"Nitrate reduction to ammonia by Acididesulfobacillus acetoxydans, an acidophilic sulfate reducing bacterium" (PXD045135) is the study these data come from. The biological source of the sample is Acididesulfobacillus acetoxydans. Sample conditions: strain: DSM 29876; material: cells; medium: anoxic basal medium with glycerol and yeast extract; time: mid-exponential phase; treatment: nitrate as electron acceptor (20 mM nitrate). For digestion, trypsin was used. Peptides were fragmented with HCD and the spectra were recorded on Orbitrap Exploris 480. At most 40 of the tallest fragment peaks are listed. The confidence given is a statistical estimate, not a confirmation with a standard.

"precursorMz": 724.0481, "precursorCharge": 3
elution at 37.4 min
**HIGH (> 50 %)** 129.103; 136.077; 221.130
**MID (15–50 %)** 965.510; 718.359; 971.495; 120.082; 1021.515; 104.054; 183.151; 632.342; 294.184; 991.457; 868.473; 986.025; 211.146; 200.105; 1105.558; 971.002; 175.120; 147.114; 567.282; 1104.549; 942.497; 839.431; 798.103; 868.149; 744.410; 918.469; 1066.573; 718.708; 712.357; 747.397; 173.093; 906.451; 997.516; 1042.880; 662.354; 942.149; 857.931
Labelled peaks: y1 (147.114); y7 (747.397); y9 (991.457); y10 (1104.549); y18^2+ (971.002); y19^2+ (1021.515); b10 (1066.573); b13^2+ (712.357); y1-H2O (129.103); parent-NH3^3+ (718.359); M immonium (104.054); F immonium (120.082); y10 13C (1105.558)
Suggested sequence: KTGGLDFSFLLEDMRGQAGK
Estimated probability: 0.90
Competing matches: none
PTMs: none
Molecular formula: C95H152N26O30S
Calculated monoisotopic mass: 2169.0888 Da
Share of listed intensity explained: 38%
Bond coverage: 6 of 19
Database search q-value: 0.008
Species: Acididesulfobacillus acetoxydans
Order taken from the database: G3-L10, E12-D13, M14-G19